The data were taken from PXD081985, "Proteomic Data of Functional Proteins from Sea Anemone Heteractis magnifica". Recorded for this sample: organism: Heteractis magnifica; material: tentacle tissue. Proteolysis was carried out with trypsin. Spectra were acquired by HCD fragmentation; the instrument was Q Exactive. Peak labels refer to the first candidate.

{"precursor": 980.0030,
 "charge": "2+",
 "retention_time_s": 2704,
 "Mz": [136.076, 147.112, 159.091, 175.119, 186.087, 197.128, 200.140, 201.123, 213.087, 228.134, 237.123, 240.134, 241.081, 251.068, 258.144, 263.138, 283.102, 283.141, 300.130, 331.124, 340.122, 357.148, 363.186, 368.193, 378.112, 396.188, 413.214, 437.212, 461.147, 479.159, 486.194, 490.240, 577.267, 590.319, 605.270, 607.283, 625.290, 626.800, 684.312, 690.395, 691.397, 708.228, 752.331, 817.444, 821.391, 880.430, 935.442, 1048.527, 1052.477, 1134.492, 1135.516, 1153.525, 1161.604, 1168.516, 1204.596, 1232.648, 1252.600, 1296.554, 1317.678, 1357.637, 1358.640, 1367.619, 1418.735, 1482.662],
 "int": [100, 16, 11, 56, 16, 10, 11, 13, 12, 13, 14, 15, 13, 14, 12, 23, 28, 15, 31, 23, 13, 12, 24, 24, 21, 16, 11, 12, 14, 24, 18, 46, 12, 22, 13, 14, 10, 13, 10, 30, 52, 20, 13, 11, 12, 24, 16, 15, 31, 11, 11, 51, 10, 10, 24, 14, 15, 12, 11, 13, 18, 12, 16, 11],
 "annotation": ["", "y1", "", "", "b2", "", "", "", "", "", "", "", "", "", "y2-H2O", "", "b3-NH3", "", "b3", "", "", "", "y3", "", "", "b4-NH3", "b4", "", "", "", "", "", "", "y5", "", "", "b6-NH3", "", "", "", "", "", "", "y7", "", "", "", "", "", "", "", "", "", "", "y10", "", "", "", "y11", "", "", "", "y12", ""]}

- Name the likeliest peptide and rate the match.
  1. QGNIQTIC[Carbamidomethyl]NLNINLSEK | 99%

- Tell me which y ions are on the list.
  y1, y3, y5, y7, y10, y11 and y12.

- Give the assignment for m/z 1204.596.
  m/z 1204.596 is identified as y10, representing the last 10 residues (CNLNINLSEK), charge 1+.